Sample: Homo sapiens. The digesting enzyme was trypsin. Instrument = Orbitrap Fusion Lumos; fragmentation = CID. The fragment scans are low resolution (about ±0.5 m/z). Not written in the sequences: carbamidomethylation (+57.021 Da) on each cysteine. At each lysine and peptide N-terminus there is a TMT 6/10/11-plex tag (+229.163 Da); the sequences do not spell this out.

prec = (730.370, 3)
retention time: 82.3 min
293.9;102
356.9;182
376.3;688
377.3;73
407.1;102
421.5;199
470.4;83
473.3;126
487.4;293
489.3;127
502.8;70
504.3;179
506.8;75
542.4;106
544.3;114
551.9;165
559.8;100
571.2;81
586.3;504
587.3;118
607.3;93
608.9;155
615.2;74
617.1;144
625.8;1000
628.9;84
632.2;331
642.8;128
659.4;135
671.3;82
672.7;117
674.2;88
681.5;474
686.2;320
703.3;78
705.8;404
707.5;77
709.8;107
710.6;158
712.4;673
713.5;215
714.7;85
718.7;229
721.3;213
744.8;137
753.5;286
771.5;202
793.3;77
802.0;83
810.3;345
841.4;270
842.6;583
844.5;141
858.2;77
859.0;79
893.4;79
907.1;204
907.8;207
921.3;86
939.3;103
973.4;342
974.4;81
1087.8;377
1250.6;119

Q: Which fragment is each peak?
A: 376.3 y1 +K | 489.3 y2 +I | 586.3 y3 +P | 293.9 y3++ | 939.3 y6 +EGS(+79.97) | 470.4 y6++ | 551.9 y7++ +Y | 608.9 y8++ +N | 771.5 b5 | 842.6 b6 +A | 973.4 b7 +M | 487.4 b7++ | 1087.8 b8 +N | 544.3 b8++ | 1250.6 b9 +Y | 625.8 b9++ | 907.8 b14++ | 712.4 y5-H3PO4 | 356.9 y5-H3PO4++ | 502.8 y7-H3PO4++ | 559.8 y8-H3PO4++ | 617.1 b9-H2O++ | 681.5 b10-H2O++ | 802.0 b13-H3PO4++ | 709.8 y10++ or b11-H2O++ | 810.3 y5 or y12++ | 587.3 y3 13C | 713.5 y5-H3PO4 13C | 974.4 b7 13C

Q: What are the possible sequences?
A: IVEAEAMNYEGS(+79.97)PIK (99%)

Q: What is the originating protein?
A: Nucleophosmin (NPM1, P06748), residues 59 to 73.